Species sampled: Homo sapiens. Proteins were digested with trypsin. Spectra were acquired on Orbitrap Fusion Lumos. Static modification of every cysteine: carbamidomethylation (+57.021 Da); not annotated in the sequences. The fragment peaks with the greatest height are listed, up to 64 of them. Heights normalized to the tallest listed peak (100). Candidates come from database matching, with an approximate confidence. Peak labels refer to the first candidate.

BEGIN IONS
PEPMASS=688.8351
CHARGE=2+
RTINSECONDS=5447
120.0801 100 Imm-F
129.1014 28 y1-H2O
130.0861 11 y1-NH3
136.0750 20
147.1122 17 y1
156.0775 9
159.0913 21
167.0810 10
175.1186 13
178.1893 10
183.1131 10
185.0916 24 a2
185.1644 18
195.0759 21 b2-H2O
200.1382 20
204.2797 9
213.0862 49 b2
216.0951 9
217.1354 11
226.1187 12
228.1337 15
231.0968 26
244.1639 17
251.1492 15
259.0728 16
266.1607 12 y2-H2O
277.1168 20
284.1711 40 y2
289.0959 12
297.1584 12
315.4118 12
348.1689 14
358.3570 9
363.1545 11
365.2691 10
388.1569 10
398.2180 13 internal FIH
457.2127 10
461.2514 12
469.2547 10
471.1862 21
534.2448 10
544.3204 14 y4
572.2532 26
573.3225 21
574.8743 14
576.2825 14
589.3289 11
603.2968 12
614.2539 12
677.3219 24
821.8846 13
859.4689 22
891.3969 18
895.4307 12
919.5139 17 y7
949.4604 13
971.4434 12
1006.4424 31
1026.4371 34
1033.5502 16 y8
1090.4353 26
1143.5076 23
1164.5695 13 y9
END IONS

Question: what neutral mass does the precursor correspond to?
Subtract 1.00728 from the m/z and multiply the result by 2: 1375.656 Da.

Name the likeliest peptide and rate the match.
PDMNFEVFIHK [0.99]

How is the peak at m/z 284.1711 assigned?
Identity of m/z 284.1711: y2 - the last 2 residues (HK), charge 1+.

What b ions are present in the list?
b2.

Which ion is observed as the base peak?
At m/z 120.0801 the ion is Imm-F, which denotes the immonium ion of phenylalanine.

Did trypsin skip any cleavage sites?
Missed sites: 0.